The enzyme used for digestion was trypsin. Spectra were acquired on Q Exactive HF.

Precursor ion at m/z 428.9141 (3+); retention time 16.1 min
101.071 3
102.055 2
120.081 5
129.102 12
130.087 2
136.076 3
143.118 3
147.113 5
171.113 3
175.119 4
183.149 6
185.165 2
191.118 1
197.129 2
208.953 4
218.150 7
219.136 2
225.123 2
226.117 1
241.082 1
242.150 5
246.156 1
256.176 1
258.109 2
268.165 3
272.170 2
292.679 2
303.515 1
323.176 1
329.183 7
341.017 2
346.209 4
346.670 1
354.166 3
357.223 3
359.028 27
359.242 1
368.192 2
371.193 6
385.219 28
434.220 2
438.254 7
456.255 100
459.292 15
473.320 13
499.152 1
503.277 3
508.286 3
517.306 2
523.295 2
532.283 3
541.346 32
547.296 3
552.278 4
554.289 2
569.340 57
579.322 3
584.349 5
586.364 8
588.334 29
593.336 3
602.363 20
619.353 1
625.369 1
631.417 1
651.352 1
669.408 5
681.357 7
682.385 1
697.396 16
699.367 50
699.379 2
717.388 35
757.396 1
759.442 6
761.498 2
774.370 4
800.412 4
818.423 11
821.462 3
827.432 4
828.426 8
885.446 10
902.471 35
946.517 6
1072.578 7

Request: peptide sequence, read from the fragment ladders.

Precursor m/z 428.9141, charge 3+, neutral mass 1283.720 Da.

The y ladder begins at 19.018 (water plus a proton) and is read from the C-terminus:
y1 147.113: +128.095 = K
y2 218.150: +71.037 = A
y3 346.209: +128.059 = Q
y4 459.292: +113.083 = L/I
y5 588.334: +129.042 = E
Subtracting the last y ion from MH+: 696.39 = residues not identified by this step

Reading from the N-terminal end, the b series starts at a proton (1.007):
b2 256.176: +255.169 = tentatively R + V, order unknown
b3 385.219: +129.043 = E
b4 456.255: +71.036 = A
b5 569.340: +113.085 = L/I
b6 697.396: +128.056 = Q

Sequence with mass gaps: [255.169 Da]EALQELQAK. I and L are not distinguished.

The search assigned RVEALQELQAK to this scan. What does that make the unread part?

RV accounts for the 255.169 gap (calc. 255.170).
Its calculated mass is 1283.720 Da, and the precursor gives 1283.720.

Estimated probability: 99%
Fragment ions:
y1: 147.113
y2: 218.150
y3: 346.209
y4: 459.292
y5: 588.334
b2: 256.176
b3: 385.219
b4: 456.255
b5: 569.340
b6: 697.396
y1-H2O: 129.102
y1-NH3: 130.087
y3-NH3: 329.183
y6-NH3: 699.367
b2-NH3++: 120.081
b3-NH3: 368.192
a3: 357.223
a5: 541.346
internal LQ: 242.150
internal QE: 258.109
internal LQE: 371.193
imm Q: 101.071
imm E: 102.055